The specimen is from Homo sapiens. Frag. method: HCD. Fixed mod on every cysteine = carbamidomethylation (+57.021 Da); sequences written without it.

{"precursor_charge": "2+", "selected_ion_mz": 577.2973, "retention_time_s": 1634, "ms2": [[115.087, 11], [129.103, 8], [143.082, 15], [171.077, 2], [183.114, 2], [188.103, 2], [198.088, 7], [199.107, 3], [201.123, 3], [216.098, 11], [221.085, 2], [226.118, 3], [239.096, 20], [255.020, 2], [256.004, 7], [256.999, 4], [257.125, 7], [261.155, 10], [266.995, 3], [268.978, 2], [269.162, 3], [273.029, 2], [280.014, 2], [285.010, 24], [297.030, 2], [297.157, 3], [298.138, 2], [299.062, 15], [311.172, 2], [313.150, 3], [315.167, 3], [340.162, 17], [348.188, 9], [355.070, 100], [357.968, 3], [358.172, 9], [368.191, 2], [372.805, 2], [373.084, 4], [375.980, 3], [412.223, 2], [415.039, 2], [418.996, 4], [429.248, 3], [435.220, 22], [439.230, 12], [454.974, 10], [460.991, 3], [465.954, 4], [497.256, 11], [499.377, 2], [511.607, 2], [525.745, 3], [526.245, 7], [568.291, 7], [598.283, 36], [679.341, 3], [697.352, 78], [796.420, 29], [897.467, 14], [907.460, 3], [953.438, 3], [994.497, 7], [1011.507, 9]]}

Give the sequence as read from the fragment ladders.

The 2+ precursor at m/z 577.2973 corresponds to a neutral mass of 1152.580 Da.

y series read C-terminus first; origin at water plus a proton (19.018):
y2 261.155: +242.137 = a gap, perhaps E + L/I, or K + N
y3 348.188: +87.033 = S
y4 435.220: +87.032 = S
y5 598.283: +163.063 = Y
y6 697.352: +99.069 = V
y7 796.420: +99.068 = V
y8 897.467: +101.047 = T
y9 1011.507: +114.040 = N
Delta (MH+ - last y): 142.08 = a gap consistent with A + A

b series read N-terminus first; origin at a proton (1.007):
b2 143.082: +142.075 = a gap consistent with A + A
b3 257.125: +114.043 = N
b4 358.172: +101.047 = T

That gives (142.075 Da)NTVVYSS(242.137 Da); these steps do not settle the rest.

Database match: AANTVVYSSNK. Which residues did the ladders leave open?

Gap 142.075 -> AA (142.074)
Gap 242.137 -> NK (242.138)
Calculated mass 1152.578 Da; observed 1152.580 Da.

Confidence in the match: 99%
Annotated peaks: 115.087 a2 | 129.103 y1-18 | 143.082 b2 | 183.114 int TV-18 | 188.103 int NT-28 | 198.088 int NT-18 | 201.123 int TV | 216.098 int NT | 257.125 b3 | 261.155 y2 | 297.157 int NTV-18 | 315.167 int NTV | 340.162 b4-18 | 348.188 y3 | 358.172 b4 | 435.220 y4 | 439.230 b5-18 | 497.256 y9-18^2 | 568.291 prec-18^2 | 598.283 y5 | 679.341 y6-18 | 697.352 y6 | 796.420 y7 | 897.467 y8 | 1011.507 y9